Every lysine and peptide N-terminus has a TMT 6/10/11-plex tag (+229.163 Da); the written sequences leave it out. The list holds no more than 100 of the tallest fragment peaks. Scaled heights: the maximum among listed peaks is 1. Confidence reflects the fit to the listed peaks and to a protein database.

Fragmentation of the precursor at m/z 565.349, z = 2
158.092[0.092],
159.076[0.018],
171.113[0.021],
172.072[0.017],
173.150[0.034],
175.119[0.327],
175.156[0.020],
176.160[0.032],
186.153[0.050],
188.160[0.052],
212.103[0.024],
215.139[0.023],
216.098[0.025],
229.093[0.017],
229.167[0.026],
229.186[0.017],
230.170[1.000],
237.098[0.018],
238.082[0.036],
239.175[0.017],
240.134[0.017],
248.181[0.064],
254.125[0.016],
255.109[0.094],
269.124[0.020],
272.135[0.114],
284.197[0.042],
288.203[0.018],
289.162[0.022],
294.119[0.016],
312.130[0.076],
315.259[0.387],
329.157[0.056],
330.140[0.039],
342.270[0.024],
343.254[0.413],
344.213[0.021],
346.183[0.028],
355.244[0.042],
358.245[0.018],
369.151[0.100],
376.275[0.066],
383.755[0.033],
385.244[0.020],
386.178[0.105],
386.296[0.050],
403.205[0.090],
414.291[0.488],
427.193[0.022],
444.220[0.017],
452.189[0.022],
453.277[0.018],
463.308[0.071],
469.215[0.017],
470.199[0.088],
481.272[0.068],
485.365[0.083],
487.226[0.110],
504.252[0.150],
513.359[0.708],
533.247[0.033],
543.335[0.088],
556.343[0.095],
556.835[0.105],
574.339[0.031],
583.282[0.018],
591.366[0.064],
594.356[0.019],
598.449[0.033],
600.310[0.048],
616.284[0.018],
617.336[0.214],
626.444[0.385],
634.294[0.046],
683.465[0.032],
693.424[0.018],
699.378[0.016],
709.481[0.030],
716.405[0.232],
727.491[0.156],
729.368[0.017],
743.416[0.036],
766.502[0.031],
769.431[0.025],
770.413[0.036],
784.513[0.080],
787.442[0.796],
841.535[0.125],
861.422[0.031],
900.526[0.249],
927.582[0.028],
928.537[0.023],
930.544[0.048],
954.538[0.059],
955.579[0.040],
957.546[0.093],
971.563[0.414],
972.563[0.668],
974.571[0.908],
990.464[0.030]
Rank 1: IAVITGGNR - 99%
Formula: C46[13C]4H89N14[15N]O14
Cleavages seen: 8 of 8
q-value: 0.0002
From protein: Carbonyl reductase, isoform A (Ppdh, Q7K0F7)
Residues: 69-77
Organism: Drosophila melanogaster
Neutral mass: 1128.683 Da
Peak annotations: 175.12 is y1 +R; 289.16 is y2 +N; 346.18 is y3 +G; 403.21 is y4 +G; 504.25 is y5 +T; 617.34 is y6 +I; 716.41 is y7 +V; 787.44 is y8 +A; 343.25 is b1 +I; 414.29 is b2 +A; 513.36 is b3 +V; 626.44 is b4 +I; 727.49 is b5 +T; 784.51 is b6 +G; 841.54 is b7 +G; 955.58 is b8 +N; 158.09 is y1-17; 272.14 is y2-17; 329.16 is y3-17; 386.18 is y4-17; 487.23 is y5-17; 600.31 is y6-17; 699.38 is y7-17; 769.43 is y8-18; 770.41 is y8-17; 709.48 is b5-18; 766.50 is b6-18; 315.26 is a1; 386.30 is a2; 485.37 is a3; 598.45 is a4; 927.58 is a8; 556.34 is p-18^2; 556.84 is p-17^2; 159.08 is internal-TG; 171.11 is internal-AV; 172.07 is internal-GN; 215.14 is internal-IT; 216.10 is internal-TGG; 229.09 is internal-GGN; 284.20 is internal-AVI; 330.14 is internal-TGGN; 385.24 is internal-AVIT; 230.17 is cleaved tag

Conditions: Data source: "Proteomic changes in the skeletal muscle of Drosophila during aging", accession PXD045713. The sample was obtained from Drosophila melanogaster. Sample details: run type: fraction series; strain: w1118; material: thorax (skeletal muscle), male; mixed conditions: age 1 week and 8 weeks; fraction: 10. Cleaved with trypsin. Instrument = Orbitrap Fusion; fragmentation = HCD.